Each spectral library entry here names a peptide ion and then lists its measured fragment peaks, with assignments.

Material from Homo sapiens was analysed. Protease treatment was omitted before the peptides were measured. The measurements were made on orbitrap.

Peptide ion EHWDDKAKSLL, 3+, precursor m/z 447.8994
- 99.092 ... 6
- 102.056 ... 4 a1
- 110.072 ... 24 Imm-H
- 120.081 ... 5
- 129.102 ... 78
- 130.065 ... 7
- 132.102 ... 70 y1
- 136.076 ... 23
- 149.024 ... 69
- 155.118 ... 3
- 159.092 ... 19 Imm-W
- 167.034 ... 12
- 167.055 ... 4
- 173.129 ... 18
- 176.082 ... 8
- 180.113 ... 7
- 200.140 ... 11
- 201.123 ... 15
- 204.078 ... 5
- 209.093 ... 3
- 219.714 ... 3
- 221.104 ... 48
- 226.118 ... 12
- 235.144 ... 5
- 239.114 ... 3 a2
- 244.129 ... 4
- 245.188 ... 4 y2
- 249.099 ... 100 b2-H2O
- 250.082 ... 6
- 267.109 ... 45 b2
- 308.195 ... 5
- 330.226 ... 3 y6++
- 331.114 ... 7
- 359.029 ... 3
- 360.030 ... 11
- 369.277 ... 14
- 372.262 ... 6
- 387.742 ... 12 y7++
- 400.255 ... 5 int(AKSL)
- 407.185 ... 4
- 411.298 ... 50
- 427.302 ... 3
- 429.309 ... 99
- 435.179 ... 16 b3-H2O
- 439.171 ... 4 int(HWD)
- 453.189 ... 6 b3
- 460.313 ... 9 y4
- 485.340 ... 3
- 531.351 ... 22 y5
- 538.289 ... 3 y9++
- 540.249 ... 3 b9-H2O++
- 550.204 ... 37 b4-H2O
- 568.216 ... 10 b4
- 596.785 ... 3
- 616.269 ... 3
- 643.379 ... 10
- 665.232 ... 15 b5-H2O
- 721.046 ... 23
- 723.047 ... 30
- 758.396 ... 4
- 846.354 ... 3
- 864.377 ... 3
- 944.480 ... 4
- 1341.682 ... 48 precursor
Assignment confidence: 0.99

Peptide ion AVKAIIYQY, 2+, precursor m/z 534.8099
- 84.045 ... 17 Imm-Q-NH3
- 84.082 ... 16 Imm-K-NH3
- 86.097 ... 18 Imm-L/I
- 101.072 ... 26 Imm-Q
- 119.050 ... 2
- 120.081 ... 1
- 129.066 ... 1
- 129.103 ... 16
- 136.076 ... 100 Imm-Y
- 143.118 ... 18 a2
- 147.044 ... 1
- 165.055 ... 15
- 171.113 ... 6 b2
- 181.098 ... 10
- 182.082 ... 33 y1
- 185.128 ... 2 int(AI)
- 187.108 ... 2
- 197.165 ... 3
- 201.123 ... 3
- 219.631 ... 3
- 247.108 ... 6
- 247.143 ... 2
- 249.160 ... 4 int(IY-CO)
- 256.166 ... 1
- 275.103 ... 3
- 277.156 ... 2 int(IY)
- 292.130 ... 34 y2-H2O
- 293.111 ... 17 y2-NH3
- 298.212 ... 7 int(AII)
- 299.211 ... 2 b3
- 300.192 ... 1
- 310.142 ... 5 y2
- 313.224 ... 6 int(KAI)
- 327.202 ... 1
- 352.233 ... 4 b4-H2O
- 369.252 ... 2
- 370.246 ... 13 b4
- 405.214 ... 1 int(IYQ)
- 412.294 ... 1 int(VKAI)
- 426.309 ... 13 int(KAII)
- 440.284 ... 4
- 455.332 ... 2 a5
- 456.177 ... 5 y3-NH3
- 461.274 ... 1 int(AIIY)
- 473.203 ... 1 y3
- 476.288 ... 3
- 483.329 ... 21 b5
- 525.376 ... 1
- 553.373 ... 3
- 558.314 ... 1
- 568.422 ... 2 a6
- 575.356 ... 1
- 587.315 ... 1
- 589.374 ... 7
- 596.416 ... 34 b6
- 601.372 ... 1
- 646.391 ... 7
- 717.430 ... 4
- 759.476 ... 7 b7
- 774.449 ... 1
- 887.538 ... 2 b8
- 898.496 ... 1 y7
- 908.341 ... 1
Assignment confidence: 0.99

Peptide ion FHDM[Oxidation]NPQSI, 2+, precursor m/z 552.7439
- 78.819 ... 2
- 84.045 ... 23 Imm-Q-NH3
- 84.082 ... 22
- 86.097 ... 69 Imm-L/I
- 87.056 ... 3 Imm-N
- 101.071 ... 17 Imm-Q
- 102.055 ... 8
- 110.072 ... 35 Imm-H
- 115.087 ... 30
- 120.081 ... 37 Imm-F
- 121.756 ... 3
- 125.207 ... 2
- 129.067 ... 3
- 129.102 ... 33
- 132.102 ... 27 y1
- 136.064 ... 4
- 136.076 ... 42
- 140.071 ... 3
- 145.283 ... 3
- 152.153 ... 3
- 165.055 ... 25
- 173.129 ... 20
- 180.065 ... 4
- 181.096 ... 3
- 182.081 ... 35
- 183.113 ... 13
- 186.088 ... 12
- 187.108 ... 18
- 201.123 ... 45 y2-H2O
- 203.102 ... 4
- 217.083 ... 4
- 219.134 ... 51 y2
- 220.323 ... 5
- 226.119 ... 33 int(PQ)
- 229.119 ... 8
- 247.108 ... 4
- 268.105 ... 4
- 285.134 ... 21 b2
- 292.129 ... 4
- 293.116 ... 16
- 296.720 ... 3
- 309.130 ... 3
- 313.151 ... 4 int(PQS)
- 350.135 ... 7
- 400.165 ... 5 b3
- 426.228 ... 4 y4-H2O
- 473.999 ... 3
- 491.237 ... 6
- 547.193 ... 7 b4
- 597.246 ... 6 b5-CH4SO
- 606.263 ... 9
- 616.215 ... 11
- 624.270 ... 4
- 633.237 ... 5
- 644.213 ... 14 b5-NH3
- 661.241 ... 100 b5
- 701.334 ... 7
- 719.346 ... 5
- 776.356 ... 6
- 777.370 ... 4
- 859.377 ... 4
- 886.358 ... 7 b7
- 887.338 ... 6
- 1049.686 ... 5
Assignment confidence: 0.99